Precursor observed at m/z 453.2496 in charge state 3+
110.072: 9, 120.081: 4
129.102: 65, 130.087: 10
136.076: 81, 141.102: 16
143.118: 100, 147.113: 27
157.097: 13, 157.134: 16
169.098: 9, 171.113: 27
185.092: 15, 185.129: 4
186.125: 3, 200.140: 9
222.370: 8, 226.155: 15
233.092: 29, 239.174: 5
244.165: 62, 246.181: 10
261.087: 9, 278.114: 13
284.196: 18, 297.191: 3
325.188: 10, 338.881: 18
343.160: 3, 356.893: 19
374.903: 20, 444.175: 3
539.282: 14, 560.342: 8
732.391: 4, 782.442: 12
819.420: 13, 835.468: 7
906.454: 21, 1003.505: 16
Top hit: GILAPSSGDGKEVK
ID confidence: 99%
Mods: none; Theoretical neutral mass: 1356.7249 Da; Explained intensity: 44%; Bonds covered: 9 of 13; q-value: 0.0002; Species: Verticillium dahliae
Matched peaks: 129.102 [y1-H2O], 130.087 [y1-NH3], 143.118 [a2], 147.113 [y1], 171.113 [b2], 246.181 [y2], 284.196 [b3], 343.160 [internal APSS], 444.175 [internal PSSGD], 560.342 [y5], 732.391 [y7], 819.420 [y8], 906.454 [y9], 1003.505 [y10]

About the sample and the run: Sample origin: Verticillium dahliae JR2. The sample: strain: JR2; material: mycelium; medium: potato dextrose medium; time: 5 days growth; extract: GFP-Trap pull-down eluate. The digest was prepared with trypsin. The measurements were made on Q Exactive HF. These are deconvoluted peaks, so an ion of higher charge, the precursor included, can appear at its 1+ m/z.